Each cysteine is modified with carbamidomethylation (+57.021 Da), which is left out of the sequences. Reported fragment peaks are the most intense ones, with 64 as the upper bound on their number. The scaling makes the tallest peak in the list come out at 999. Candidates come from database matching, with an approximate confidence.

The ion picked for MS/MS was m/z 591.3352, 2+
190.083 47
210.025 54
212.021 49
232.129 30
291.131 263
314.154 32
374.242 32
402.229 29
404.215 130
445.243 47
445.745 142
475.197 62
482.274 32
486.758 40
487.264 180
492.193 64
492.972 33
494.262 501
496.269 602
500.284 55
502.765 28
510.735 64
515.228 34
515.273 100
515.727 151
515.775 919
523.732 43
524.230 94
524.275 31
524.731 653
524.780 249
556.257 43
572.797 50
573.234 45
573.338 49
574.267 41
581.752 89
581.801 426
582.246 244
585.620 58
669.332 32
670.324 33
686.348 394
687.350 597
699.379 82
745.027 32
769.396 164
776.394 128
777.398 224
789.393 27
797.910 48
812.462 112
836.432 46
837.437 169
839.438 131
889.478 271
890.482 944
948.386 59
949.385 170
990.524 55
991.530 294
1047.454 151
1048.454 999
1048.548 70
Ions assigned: 524.28 y5-17; 699.38 y7; 812.46 y8
Suggested sequence: VGNVLASHGLSK (prob. 0.60)
Precursor neutral mass: 1180.656 Da

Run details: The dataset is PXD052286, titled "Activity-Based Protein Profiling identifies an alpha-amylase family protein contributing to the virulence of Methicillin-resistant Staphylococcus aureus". Source organism: Staphylococcus aureus. Recorded for this sample: strain: USA300 JE2; material: cells; medium: tryptic soy agar with 100 mM MgCl2; time: 24 h growth; extract: streptavidin enrichment of probe-labelled proteins. Proteolysis was carried out with trypsin. Fragmentation: CID; instrument: LTQ Orbitrap.